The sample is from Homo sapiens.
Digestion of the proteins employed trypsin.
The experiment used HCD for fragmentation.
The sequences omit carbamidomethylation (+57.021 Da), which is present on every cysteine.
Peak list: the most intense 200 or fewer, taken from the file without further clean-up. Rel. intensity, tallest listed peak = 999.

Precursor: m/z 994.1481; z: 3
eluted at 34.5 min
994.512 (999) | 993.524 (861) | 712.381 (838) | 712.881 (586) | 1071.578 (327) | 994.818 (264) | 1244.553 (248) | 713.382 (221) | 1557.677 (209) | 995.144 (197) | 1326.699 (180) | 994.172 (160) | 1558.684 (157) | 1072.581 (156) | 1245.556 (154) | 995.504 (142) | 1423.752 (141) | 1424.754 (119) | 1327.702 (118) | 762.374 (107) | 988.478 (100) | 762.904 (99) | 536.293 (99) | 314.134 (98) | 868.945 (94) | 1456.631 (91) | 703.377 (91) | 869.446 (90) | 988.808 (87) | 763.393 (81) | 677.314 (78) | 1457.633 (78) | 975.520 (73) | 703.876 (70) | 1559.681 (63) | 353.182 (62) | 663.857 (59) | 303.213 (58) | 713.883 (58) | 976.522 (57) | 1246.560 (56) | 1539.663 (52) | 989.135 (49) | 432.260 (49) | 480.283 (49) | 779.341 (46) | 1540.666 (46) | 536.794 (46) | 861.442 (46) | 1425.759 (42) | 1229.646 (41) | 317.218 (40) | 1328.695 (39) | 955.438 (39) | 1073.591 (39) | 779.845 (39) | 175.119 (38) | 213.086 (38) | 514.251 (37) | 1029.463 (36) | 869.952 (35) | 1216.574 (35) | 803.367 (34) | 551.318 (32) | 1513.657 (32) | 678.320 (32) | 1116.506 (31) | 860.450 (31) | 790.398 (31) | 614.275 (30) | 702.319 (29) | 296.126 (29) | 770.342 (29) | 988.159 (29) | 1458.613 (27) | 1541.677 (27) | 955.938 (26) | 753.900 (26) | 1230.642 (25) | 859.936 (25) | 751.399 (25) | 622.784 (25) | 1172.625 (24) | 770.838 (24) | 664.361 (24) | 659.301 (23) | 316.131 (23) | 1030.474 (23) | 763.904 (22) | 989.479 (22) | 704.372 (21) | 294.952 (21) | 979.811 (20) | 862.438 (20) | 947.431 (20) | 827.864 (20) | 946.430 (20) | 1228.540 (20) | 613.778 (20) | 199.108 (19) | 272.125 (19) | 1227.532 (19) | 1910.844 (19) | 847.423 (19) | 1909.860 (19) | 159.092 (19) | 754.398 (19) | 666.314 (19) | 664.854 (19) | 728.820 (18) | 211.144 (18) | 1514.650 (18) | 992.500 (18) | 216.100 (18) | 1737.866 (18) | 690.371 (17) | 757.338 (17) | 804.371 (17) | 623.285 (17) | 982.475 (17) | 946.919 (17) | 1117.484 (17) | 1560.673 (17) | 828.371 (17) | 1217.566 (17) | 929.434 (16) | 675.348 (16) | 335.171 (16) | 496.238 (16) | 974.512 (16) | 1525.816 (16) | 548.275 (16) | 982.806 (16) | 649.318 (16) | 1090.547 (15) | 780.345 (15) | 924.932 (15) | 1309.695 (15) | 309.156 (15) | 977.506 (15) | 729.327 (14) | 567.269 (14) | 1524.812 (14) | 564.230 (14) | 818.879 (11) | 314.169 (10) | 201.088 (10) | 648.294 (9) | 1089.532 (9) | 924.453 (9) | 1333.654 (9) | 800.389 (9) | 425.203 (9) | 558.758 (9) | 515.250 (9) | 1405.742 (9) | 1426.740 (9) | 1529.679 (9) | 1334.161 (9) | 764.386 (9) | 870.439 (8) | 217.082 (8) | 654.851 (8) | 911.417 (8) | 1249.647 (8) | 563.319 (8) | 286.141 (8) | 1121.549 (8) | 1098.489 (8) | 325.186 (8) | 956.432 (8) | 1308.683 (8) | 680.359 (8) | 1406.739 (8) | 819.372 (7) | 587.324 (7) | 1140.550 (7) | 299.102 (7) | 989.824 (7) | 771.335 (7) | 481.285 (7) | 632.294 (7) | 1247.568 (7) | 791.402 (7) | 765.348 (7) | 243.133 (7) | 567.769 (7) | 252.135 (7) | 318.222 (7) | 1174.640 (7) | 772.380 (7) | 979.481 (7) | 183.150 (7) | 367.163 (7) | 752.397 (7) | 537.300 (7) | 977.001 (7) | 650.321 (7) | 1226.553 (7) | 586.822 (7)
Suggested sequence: WEETRTPESQPDTPPGTPLVSQDEKR 0.99
Share of listed intensity explained: 61% | Bond coverage: 17 of 25 | Measured neutral mass: 2979.422 Da | Residues whose order the peaks leave open: W1-E2, E3-R5, P7-E8, S9-Q10, P11-D12, P18-L19, Q22-D23
Marked peaks: {"175.119": "y1", "303.213": "y2", "432.260": "y3", "675.348": "y5", "762.374": "y6", "861.442": "y7", "1071.578": "y9", "536.293": "y9²⁺", "1172.625": "y10", "586.822": "y10²⁺", "1229.646": "y11", "1326.699": "y12", "663.857": "y12²⁺", "1423.752": "y13", "712.381": "y13²⁺", "1524.812": "y14", "762.904": "y14²⁺", "868.945": "y16²⁺", "1089.532": "y20²⁺", "316.131": "b2", "702.319": "b5", "803.367": "b6", "1029.463": "b8", "1244.553": "b10", "622.784": "b10²⁺", "1456.631": "b12", "728.820": "b12²⁺", "1557.677": "b13", "779.341": "b13²⁺", "827.864": "b14²⁺", "1909.860": "b17", "955.438": "b17²⁺", "1308.683": "y12-H2O", "654.851": "y12-H2O²⁺", "1405.742": "y13-H2O", "703.377": "y13-H2O²⁺", "753.900": "y14-H2O²⁺", "859.936": "y16-H2O²⁺", "924.453": "y17-NH3²⁺", "1098.489": "b9-H2O", "1226.553": "b10-H2O", "1227.532": "b10-NH3", "613.778": "b10-H2O²⁺", "1539.663": "b13-H2O", "770.342": "b13-H2O²⁺", "946.430": "b17-H2O²⁺", "946.919": "b17-NH3²⁺", "1529.679": "a13", "988.478": "precursor-NH3³⁺", "183.150": "int(PL-CO)", "199.108": "int(TP)", "211.144": "int(PL)", "213.086": "int(PD)", "217.082": "int(ES)", "252.135": "int(PPG)", "296.126": "int(PES-H2O)", "314.134": "int(PES)", "353.182": "int(TPPG)", "563.319": "int(PPGTPL)", "159.092": "immonium W", "536.794": "y9²⁺ isotope", "537.300": "y9²⁺ 2nd isotope", "587.324": "y10²⁺ isotope", "623.285": "b10²⁺ isotope", "664.361": "y12²⁺ isotope", "703.876": "y13-H2O²⁺ isotope", "704.372": "y13-H2O²⁺ 2nd isotope", "712.881": "y13²⁺ isotope", "713.382": "y13²⁺ 2nd isotope", "713.883": "y13²⁺ 3rd isotope", "729.327": "b12²⁺ isotope", "754.398": "y14-H2O²⁺ isotope", "770.838": "b13-H2O²⁺ isotope", "771.335": "b13-H2O²⁺ 2nd isotope", "779.845": "b13²⁺ isotope", "780.345": "b13²⁺ 2nd isotope", "804.371": "b6 isotope", "828.371": "b14²⁺ isotope", "862.438": "y7 isotope", "869.446": "y16²⁺ isotope", "869.952": "y16²⁺ 2nd isotope", "955.938": "b17²⁺ isotope", "956.432": "b17²⁺ 2nd isotope", "988.808": "precursor-NH3³⁺ isotope", "989.135": "precursor-NH3³⁺ 2nd isotope", "1030.474": "b8 isotope", "1072.581": "y9 isotope", "1073.591": "y9 2nd isotope", "1228.540": "b10-NH3 isotope", "1230.642": "y11 isotope", "1245.556": "b10 isotope", "1246.560": "b10 2nd isotope", "1247.568": "b10 3rd isotope", "1327.702": "y12 isotope", "1328.695": "y12 2nd isotope", "1406.739": "y13-H2O isotope", "1424.754": "y13 isotope", "1425.759": "y13 2nd isotope", "1457.633": "b12 isotope", "1525.816": "y14 isotope", "1540.666": "b13-H2O isotope", "1541.677": "b13-H2O 2nd isotope", "1558.684": "b13 isotope", "1559.681": "b13 2nd isotope", "1560.673": "b13 3rd isotope"}